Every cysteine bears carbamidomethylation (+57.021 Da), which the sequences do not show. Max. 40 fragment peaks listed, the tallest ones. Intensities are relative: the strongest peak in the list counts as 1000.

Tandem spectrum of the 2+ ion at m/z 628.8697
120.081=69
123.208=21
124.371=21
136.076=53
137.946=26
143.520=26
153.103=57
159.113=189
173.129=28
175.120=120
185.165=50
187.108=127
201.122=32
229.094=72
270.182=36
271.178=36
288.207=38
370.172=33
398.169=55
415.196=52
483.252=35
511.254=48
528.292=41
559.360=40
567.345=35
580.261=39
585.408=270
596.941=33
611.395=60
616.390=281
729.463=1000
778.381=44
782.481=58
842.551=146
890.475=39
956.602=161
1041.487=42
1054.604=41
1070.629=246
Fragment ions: 175.120 -> y1, 288.207 -> y2, 616.390 -> y5, 729.463 -> y6, 842.551 -> y7, 956.602 -> y8, 1070.629 -> y9, 187.108 -> b2, 415.196 -> b4, 271.178 -> y2-NH3, 398.169 -> b4-NH3, 511.254 -> b5-NH3, 159.113 -> a2, 173.129 -> internal LS-CO, 201.122 -> internal LS, 229.094 -> internal NN
Sequences that fit:
* SVNNILSLQLR	high
Modifications: none
Monoisotopic mass: 1255.7248 Da
Precursor mass error: +0.0 ppm
Bonds covered: 7 of 10
Organism: Trichoplusia ni
Observed mass: 1255.725 Da
Residues the ladder does not order: S1-V2, S7-Q9

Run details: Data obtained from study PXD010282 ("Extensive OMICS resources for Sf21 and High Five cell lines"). Organisms in this study: Spodoptera frugiperda and Trichoplusia ni. Digestion of the proteins employed trypsin. Where isotope peaks gave a fragment's charge, it was converted to its singly charged m/z.